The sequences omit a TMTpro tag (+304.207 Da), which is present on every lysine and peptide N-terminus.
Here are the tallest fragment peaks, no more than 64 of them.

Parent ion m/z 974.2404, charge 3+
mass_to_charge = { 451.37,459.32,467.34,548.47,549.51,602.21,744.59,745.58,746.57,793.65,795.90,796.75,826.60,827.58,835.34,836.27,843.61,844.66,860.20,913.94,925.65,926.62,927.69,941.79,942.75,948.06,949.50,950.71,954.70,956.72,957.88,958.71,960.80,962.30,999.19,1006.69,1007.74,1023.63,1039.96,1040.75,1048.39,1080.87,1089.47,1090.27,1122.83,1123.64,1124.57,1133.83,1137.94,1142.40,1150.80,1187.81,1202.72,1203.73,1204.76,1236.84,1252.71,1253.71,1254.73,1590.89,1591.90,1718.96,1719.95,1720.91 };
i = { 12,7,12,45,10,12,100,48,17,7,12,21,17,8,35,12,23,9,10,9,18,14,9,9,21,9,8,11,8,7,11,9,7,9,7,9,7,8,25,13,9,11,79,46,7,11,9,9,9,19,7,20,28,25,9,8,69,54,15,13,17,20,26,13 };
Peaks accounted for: y4 at 744.59, b17²⁺ at 1089.47, b9 at 1252.71, b9 iso1 at 1253.71, y4 iso1 at 745.58, y2 at 548.47, y12²⁺ at 835.34, y8 at 1202.72, b13 iso1 at 1719.95, y8 iso1 at 1203.73, y5 at 843.61, b13 at 1718.96, b12 at 1590.89, b12²⁺ at 795.90, y1 at 451.37, b8 at 1123.64, y2 iso1 at 549.51, b13²⁺ at 860.20, y6 at 1006.69, y5 iso1 at 844.66, b8 iso1 at 1124.57, b18²⁺ at 1137.94, y6 iso1 at 1007.74
Best match: LASLFSSLEPQIQPVYVPVPK (very strong)
Chemical formula: C126[13C]14H224N26[15N]4O36 | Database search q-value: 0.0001 | Taxon: Homo sapiens | Order not fixed by the main ion series: L1-L8, P10-I12, P14-V15

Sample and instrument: The analysed material came from Homo sapiens. Digested with trypsin. These are CID spectra acquired on Orbitrap Fusion Lumos. Low-resolution MS/MS; allow 0.5 m/z on fragment masses.